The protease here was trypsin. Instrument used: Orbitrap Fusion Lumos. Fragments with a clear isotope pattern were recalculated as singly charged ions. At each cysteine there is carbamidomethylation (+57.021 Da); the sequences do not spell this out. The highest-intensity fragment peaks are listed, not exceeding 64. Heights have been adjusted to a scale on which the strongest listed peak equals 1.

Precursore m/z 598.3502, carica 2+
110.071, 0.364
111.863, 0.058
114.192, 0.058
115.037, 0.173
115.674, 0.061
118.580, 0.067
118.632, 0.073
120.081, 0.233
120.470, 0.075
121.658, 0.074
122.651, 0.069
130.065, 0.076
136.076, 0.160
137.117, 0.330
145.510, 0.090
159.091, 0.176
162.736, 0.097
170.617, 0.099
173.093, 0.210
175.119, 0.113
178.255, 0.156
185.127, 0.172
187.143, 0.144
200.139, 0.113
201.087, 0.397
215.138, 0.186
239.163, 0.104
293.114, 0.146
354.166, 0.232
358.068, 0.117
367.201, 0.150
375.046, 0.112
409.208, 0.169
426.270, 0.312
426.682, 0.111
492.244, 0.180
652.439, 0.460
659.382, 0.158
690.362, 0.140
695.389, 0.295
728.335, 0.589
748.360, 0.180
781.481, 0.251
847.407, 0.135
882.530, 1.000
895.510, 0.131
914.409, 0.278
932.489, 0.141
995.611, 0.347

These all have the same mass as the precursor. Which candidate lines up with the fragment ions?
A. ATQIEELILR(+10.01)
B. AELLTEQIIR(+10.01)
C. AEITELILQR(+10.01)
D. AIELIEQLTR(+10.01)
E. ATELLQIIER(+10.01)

Select C (AEITELILQR(+10.01)).

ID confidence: high, 99%
Peaks accounted for: 173.093 [a2] | 185.127 [y1] | 201.087 [b2] | 426.270 [y3] | 652.439 [y5] | 781.481 [y6] | 882.530 [y7] | 995.611 [y8]